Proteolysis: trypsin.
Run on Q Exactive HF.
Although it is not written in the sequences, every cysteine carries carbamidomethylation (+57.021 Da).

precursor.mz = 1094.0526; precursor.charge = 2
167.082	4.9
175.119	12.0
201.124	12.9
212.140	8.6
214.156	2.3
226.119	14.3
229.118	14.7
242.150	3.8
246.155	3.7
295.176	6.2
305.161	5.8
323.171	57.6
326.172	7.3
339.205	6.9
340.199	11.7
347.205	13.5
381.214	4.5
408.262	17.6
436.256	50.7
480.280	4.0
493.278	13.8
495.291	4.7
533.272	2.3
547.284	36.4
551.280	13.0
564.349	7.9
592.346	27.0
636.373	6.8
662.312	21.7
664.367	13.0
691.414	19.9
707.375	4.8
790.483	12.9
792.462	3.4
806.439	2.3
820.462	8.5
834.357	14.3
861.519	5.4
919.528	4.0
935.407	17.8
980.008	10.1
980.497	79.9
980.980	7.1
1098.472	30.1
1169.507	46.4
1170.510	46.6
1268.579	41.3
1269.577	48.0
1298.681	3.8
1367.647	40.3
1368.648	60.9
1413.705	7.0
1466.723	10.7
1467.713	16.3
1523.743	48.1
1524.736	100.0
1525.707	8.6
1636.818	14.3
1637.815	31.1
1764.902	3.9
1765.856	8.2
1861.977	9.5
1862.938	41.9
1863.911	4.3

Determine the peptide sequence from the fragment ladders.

Since the precursor at m/z 1094.0526 has charge 2+, its neutral mass is 2186.091 Da.

Take water plus a proton (19.018) as the start and read the y series from the C-terminus:
y1 175.119: +156.101 = R
y2 246.155: +71.036 = A
y3 347.205: +101.050 = T
y5 547.284: +200.079 = tentatively A + E, order unknown
y6 662.312: +115.028 = D
y8 834.357: +172.045 = tentatively D + G, order unknown
y9 935.407: +101.050 = T
y10 1098.472: +163.065 = Y
y11 1169.507: +71.035 = A
y12 1268.579: +99.072 = V
y13 1367.647: +99.068 = V
y14 1466.723: +99.076 = V
y15 1523.743: +57.020 = G
y16 1636.818: +113.075 = L/I
Interval from the last y ion to the full peptide (MH+): 550.28 = a gap, not read here

Stepping through the b ions from the N-terminus, beginning from a proton (1.007):
b2 229.118: +228.111 = tentatively D + L/I, or E + V, or M + P, order unknown
b3 326.172: +97.054 = P
b5 551.280: +225.108 = tentatively P + Q, order unknown
b6 664.367: +113.087 = L/I
b? 820.462: +156.095 = tentatively R, or G + V, order unknown
b? 919.528: +99.066 = V

From these steps alone: {228.111}P{225.108}LGVVVAYT{172.045}D{200.079}TAR. Any L could be I.

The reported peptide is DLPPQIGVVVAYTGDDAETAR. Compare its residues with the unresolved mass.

Gap 228.111 -> DL (228.111)
Gap 225.108 -> PQ (225.111)
Gap 172.045 -> GD (172.048)
Gap 200.079 -> AE (200.080)
The whole peptide comes to 2186.086 Da, against 2186.091 measured.

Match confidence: confident
Peak annotations:
- y13 isotope, 1368.648
- internal-PPQ, 323.171
- internal-LPPQ, 436.256
- y15, 1523.743
- y12 isotope, 1269.577
- y11 isotope, 1170.510
- y11, 1169.507
- y12, 1268.579
- y13, 1367.647
- y5, 547.284
- y10, 1098.472
- internal-PPQIGV, 592.346
- y6, 662.312
- y9, 935.407
- b2, 229.118
- y16, 1636.818
- y8, 834.357
- internal-PPQIG, 493.278
- y3, 347.205
- b6, 664.367
- b5, 551.280
- a2, 201.124
- y1, 175.119
- y14, 1466.723
- b8, 820.462
- b3, 326.172
- internal-PQI, 339.205
- a6, 636.373
- internal-PQIGV, 495.291
- b9, 919.528
- y2, 246.155
- a8, 792.462
- b5-H2O, 533.272